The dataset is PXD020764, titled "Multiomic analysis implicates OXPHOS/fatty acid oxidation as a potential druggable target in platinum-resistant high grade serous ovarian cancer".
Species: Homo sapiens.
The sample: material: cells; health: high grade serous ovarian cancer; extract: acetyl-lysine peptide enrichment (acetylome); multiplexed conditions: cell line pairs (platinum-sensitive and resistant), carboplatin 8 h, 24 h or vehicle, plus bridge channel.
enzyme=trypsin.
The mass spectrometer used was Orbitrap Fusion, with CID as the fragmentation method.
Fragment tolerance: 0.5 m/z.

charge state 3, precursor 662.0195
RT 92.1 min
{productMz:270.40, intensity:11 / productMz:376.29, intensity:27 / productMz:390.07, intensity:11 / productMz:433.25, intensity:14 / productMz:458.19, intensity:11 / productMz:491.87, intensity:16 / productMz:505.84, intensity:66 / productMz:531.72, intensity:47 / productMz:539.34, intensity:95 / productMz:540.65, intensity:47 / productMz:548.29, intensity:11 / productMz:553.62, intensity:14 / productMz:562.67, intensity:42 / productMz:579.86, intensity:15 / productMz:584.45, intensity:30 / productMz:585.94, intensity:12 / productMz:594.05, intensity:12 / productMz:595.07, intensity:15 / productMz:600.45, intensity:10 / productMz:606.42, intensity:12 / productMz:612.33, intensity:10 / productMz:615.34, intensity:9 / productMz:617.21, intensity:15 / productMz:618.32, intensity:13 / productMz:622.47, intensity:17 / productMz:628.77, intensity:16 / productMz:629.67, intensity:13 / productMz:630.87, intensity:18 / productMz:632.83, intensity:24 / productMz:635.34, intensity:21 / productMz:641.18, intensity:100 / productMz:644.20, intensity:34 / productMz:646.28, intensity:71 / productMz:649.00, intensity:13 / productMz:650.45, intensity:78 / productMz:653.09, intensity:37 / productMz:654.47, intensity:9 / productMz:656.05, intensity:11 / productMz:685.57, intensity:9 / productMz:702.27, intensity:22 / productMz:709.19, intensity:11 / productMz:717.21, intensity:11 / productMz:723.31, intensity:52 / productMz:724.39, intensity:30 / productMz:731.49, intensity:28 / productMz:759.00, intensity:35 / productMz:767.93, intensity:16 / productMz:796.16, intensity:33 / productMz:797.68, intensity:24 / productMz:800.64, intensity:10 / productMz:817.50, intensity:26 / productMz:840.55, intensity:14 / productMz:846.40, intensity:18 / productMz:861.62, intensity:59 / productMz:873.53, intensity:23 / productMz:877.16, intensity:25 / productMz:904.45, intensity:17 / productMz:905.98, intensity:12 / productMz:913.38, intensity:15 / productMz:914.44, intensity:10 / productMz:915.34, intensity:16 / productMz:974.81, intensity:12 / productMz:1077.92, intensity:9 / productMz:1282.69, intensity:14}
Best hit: [TMT6plex]-VGMEINHLHALFMSR, 0.99
Modifications: a TMT 6/10/11-plex tag on the N-terminus | Monoisotopic mass: 1983.0385 Da | Intensity explained: 30% | Bonds covered: 8 of 14 | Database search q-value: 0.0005 | Organism: Homo sapiens | Order not shown by the fragments: V1-E4, I5-N6, M13-R15
Annotated peaks: 646.28 b4 | 505.84 b7 2+ | 861.62 y7 | 723.31 b11 2+ | 531.72 b12 3+ | 562.67 b8 2+ | 653.09 y5 | 796.16 b12 2+ | 873.53 b6 | 635.34 y5-H2O | 630.87 b9 2+ | 656.05 precursor-H2O 3+